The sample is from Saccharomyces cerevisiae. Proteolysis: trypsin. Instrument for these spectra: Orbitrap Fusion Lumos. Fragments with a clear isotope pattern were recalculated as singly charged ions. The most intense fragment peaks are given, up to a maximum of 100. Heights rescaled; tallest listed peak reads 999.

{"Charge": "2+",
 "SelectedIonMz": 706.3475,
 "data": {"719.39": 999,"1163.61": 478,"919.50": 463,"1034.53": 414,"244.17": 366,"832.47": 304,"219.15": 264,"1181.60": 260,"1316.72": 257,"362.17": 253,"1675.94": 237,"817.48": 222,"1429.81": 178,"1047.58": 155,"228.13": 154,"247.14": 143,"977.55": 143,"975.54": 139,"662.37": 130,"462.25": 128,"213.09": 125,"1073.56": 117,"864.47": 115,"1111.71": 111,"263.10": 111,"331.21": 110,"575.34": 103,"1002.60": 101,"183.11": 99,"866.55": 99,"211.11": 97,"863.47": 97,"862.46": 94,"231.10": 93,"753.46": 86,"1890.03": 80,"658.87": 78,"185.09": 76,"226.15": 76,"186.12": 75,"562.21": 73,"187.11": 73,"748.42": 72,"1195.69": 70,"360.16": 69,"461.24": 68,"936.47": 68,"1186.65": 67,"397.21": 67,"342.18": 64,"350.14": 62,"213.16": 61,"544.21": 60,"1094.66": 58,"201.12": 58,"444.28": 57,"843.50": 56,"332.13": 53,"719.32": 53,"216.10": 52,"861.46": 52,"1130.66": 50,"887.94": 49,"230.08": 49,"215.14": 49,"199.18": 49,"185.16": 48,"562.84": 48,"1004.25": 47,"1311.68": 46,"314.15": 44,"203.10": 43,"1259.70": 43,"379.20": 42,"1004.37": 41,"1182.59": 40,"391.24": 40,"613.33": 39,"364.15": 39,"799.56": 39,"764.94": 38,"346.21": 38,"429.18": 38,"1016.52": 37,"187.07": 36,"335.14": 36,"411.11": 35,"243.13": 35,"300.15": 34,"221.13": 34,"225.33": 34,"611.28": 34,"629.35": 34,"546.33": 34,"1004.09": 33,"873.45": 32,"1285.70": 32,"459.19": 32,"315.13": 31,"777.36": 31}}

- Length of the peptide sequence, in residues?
  Peptide length = 13 residues.

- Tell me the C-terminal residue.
  Arginine (R)

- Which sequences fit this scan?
  ETFDSLGSLMGVR
ID confidence: near certain, 99%

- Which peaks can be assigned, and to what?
  a2 = 203.10 | b2-18 = 213.09 | b2 = 231.10 | y3 = 331.21 | int. FDS-18 = 332.13 | int. FDS = 350.14 | b3-18 = 360.16 | int. TFD = 364.15 | y4 = 462.25 | b5-18 = 562.21 | y5 = 575.34 | y6 = 662.37 | y7 = 719.39 | y8 = 832.47 | y9 = 919.50 | y10-18 = 1016.52 | y10 = 1034.53 | y11 = 1181.60

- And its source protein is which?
  ATP-dependent rRNA helicase RRP3 (RRP3, P38712), residues 167 to 179.